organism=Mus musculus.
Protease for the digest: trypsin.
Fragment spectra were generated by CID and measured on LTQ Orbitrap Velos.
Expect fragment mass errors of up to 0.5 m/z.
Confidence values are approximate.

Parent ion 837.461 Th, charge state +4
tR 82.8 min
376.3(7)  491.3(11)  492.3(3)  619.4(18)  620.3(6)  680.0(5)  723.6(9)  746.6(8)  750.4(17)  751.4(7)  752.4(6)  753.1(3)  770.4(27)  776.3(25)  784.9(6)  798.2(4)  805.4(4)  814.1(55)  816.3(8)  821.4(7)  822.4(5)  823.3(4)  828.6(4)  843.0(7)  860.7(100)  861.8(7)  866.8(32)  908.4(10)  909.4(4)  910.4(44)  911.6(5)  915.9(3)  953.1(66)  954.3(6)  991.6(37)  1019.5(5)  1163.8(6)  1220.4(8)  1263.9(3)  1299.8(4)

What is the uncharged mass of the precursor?
In daltons, 3345.815, from (m/z − 1.00728) × 4.

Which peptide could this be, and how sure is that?
- (+229.16)-YK(+229.16)ENEK(+229.16)DTEVLMSALSAMQDK(+229.16): 99%

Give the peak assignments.
953.1 b19³⁺; 814.1 b15³⁺; 910.4 b18³⁺; 991.6 b20³⁺; 866.8 b17³⁺ or y19³⁺; 770.4 b14-H2O³⁺ or b14-NH3³⁺; 776.3 b14³⁺; 619.4 y3; 750.4 y4 or b2; 491.3 y2; 908.4 y6; 723.6 b12³⁺; 1220.4 b15²⁺; 376.3 y1; 821.4 y5; 1163.8 b14²⁺; 620.3 y3+i; 909.4 y6+i; 798.2 b7²⁺; 1263.9 b16²⁺; 492.3 y2+i

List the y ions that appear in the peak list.
y1, y2, y3, y5 and y6.